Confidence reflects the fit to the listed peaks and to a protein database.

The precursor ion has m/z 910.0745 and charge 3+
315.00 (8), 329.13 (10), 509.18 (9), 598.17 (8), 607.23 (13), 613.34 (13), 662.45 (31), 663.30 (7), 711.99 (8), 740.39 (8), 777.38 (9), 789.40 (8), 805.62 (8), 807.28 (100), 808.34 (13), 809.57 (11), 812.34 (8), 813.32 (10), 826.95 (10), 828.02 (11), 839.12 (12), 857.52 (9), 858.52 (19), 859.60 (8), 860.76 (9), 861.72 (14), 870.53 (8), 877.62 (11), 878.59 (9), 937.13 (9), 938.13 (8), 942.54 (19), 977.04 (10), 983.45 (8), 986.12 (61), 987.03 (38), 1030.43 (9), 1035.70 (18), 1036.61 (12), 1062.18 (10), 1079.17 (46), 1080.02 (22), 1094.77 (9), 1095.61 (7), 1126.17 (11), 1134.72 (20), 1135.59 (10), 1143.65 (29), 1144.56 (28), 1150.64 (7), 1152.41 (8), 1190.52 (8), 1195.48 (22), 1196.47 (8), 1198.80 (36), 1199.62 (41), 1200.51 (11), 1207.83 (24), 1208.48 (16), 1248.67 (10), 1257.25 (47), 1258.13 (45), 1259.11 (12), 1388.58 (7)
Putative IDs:
  SQVQESVSNDTMVKPDSSTTPT(+79.97)PGR: 80%
  SQVQESVSNDTMVKPDSSTT(+79.97)PTPGR: 10%
Protein match: Phototropin-2 (PHOT2, P93025); Observed mass: 2727.202 Da
Assignments (best match): {"315.00": "b3", "329.13": "y3", "509.18": "y5-H3PO4", "598.17": "y11^2", "607.23": "y5", "613.34": "y12-H3PO4^2", "662.45": "y12^2", "711.99": "y13^2", "740.39": "b7-H2O", "777.38": "y14^2", "805.62": "y22^3", "807.28": "b15-H2O^2 or b15-NH3^2", "828.02": "y15^2", "877.62": "parent-H3PO4^3", "937.13": "y18-H3PO4^2", "942.54": "y17^2", "977.04": "y18-H2O^2", "983.45": "y9", "986.12": "y18^2", "1035.70": "y19^2", "1079.17": "y20^2", "1094.77": "y21-H3PO4^2", "1134.72": "y21-H2O^2", "1143.65": "y21^2", "1195.48": "y11", "1196.47": "y11 iso1", "1207.83": "y22^2", "1257.25": "y23^2", "1388.58": "b13-NH3"}

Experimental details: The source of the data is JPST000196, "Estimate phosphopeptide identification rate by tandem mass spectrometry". Sample source (organism): Arabidopsis thaliana. The sample: material: whole cell extract phosphopeptides; treatment: in vitro kinase reaction with SnRK2.6; extract: phosphopeptide enrichment; atp label: 16O4-ATP and 18O4-ATP reactions mixed. Protease used: trypsin. The spectra were recorded on LTQ Orbitrap Velos. Expect fragment mass errors of up to 0.5 m/z.